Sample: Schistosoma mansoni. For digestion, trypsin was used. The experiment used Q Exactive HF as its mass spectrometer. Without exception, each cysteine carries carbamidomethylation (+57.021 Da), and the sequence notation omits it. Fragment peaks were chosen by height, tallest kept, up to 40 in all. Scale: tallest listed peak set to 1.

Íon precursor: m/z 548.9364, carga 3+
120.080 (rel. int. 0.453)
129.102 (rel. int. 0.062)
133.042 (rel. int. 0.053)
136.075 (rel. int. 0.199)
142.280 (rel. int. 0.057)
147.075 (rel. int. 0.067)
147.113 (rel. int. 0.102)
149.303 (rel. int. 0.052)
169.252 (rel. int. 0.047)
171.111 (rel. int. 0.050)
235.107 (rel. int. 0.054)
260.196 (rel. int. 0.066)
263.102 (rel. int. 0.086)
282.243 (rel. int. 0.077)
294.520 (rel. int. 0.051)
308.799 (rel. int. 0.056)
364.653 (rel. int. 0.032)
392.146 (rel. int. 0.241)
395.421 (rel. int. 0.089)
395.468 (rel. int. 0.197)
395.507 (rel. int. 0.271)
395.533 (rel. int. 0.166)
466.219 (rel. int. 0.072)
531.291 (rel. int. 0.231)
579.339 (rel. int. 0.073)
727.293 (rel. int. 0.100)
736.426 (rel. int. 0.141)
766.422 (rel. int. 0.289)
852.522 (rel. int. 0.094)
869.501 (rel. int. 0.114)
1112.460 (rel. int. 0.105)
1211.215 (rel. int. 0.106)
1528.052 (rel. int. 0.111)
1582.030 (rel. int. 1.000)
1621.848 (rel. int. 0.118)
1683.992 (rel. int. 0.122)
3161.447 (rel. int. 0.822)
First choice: FDEFLPCYEAILK
Chance of being right: 90%
Elemental formula: C78H113N15O22S
Error: -1.9 ppm
Explained intensity: 24%
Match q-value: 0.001
Residues whose order the peaks leave open: F1-D2, F4-C7, Y8-I11
Identified fragments: 120.080: imm F | 129.102: y1-H2O | 133.042: imm C(cam) | 136.075: imm Y | 147.113: y1 | 235.107: a2 | 260.196: y2 | 263.102: b2 | 392.146: b3 | 736.426: y6